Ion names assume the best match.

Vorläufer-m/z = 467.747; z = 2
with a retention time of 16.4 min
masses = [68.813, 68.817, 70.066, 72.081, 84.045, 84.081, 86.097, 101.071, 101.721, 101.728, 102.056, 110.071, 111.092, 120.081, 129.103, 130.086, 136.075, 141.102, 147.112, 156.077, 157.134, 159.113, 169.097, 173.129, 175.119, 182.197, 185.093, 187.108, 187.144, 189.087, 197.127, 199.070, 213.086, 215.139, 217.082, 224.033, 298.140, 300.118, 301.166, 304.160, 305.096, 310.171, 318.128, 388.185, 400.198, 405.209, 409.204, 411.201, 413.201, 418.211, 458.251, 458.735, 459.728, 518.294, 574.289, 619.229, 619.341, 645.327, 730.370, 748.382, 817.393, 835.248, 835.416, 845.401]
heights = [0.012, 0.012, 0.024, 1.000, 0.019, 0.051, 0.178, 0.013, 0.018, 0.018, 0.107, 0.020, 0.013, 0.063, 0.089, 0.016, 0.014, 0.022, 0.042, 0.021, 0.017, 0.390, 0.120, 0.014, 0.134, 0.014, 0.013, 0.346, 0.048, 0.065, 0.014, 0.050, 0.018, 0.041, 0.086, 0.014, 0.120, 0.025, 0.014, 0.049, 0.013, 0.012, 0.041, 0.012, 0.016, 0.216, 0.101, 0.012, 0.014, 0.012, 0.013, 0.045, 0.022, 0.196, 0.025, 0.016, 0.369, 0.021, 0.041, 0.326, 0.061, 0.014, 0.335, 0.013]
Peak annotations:
mz,ion
175.119,y1+ +R
304.160,y2+ +E
405.209,y3+ +T
518.294,y4+ +L
619.341,y5+ +T
310.171,y5++
748.382,y6+ +E
835.416,y7+ +S
418.211,y7++
187.108,b2+ +VS
388.185,y3-NH3+
301.166,y5-H2O++
730.370,y6-H2O+
409.204,y7-H2O++
169.097,b2-H2O+
298.140,b3-H2O+
159.113,a2+
458.735,prec-H2O++
187.144,TL-CO internal
189.087,SE-CO internal
197.127,TL-H2O internal
199.070,SE-H2O internal
215.139,TL internal
217.082,SE internal
300.118,SET-H2O internal
318.128,SET internal
72.081,imm. V
84.045,imm. E-H2O
86.097,imm. L/I
102.056,imm. E
Candidate: VSETLTER
Certainty: secure, 99%
Theoretical neutral mass: 933.4767 Da
Species: Psylliodes chrysocephalus
Neutral mass: 933.479 Da
Residues the ladder does not order: none

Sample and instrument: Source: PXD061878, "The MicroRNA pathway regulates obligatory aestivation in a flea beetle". Source species: Psylliodes chrysocephalus. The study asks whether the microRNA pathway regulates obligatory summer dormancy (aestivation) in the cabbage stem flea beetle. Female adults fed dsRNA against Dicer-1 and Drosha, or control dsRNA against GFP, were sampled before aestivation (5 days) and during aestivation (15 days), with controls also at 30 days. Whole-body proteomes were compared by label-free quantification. Experimental condition: material: whole body, adult females (pool of 4). Digestion of the proteins employed trypsin. Note that the data were acquired on Q Exactive with HCD fragmentation.